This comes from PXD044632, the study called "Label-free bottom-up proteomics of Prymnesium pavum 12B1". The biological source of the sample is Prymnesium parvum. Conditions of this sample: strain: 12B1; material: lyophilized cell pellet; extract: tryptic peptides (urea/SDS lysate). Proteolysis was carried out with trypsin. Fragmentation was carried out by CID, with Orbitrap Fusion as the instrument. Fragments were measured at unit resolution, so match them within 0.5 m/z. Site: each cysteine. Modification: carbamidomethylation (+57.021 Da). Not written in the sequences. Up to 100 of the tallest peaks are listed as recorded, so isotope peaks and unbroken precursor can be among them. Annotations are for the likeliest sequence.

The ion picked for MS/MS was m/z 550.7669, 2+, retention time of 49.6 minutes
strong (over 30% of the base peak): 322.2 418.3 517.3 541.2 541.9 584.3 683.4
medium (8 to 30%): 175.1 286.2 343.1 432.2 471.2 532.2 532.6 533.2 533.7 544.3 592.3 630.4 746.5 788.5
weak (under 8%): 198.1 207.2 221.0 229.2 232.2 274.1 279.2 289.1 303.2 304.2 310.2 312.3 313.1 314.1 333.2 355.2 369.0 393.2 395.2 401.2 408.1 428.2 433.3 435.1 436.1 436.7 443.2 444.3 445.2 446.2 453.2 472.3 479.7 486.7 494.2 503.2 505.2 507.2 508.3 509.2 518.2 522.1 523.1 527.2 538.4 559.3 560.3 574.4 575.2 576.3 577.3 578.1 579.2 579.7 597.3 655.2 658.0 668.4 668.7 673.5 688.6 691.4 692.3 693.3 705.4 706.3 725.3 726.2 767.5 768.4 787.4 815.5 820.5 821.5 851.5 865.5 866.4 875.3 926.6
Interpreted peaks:
175.1,y1 +R
303.2,y2 +Q
418.3,y3 +D
517.3,y4 +V
630.4,y5 +L
815.5,y7 +GQ
229.2,b2 +(fo)-EA
286.2,b3 +G
343.1,b4 +G
471.2,b5 +Q
584.3,b6 +L
683.4,b7 +V
401.2,y3-NH3
453.2,b5-H2O
541.9,precursor-H2O++
518.2,y4 isotope
Interpretation: (fo)-EAGGQLVDQR (confidence 0.90)
Bond coverage: 8 of 9 | Species: Prymnesium parvum | Neutral mass: 1099.519 Da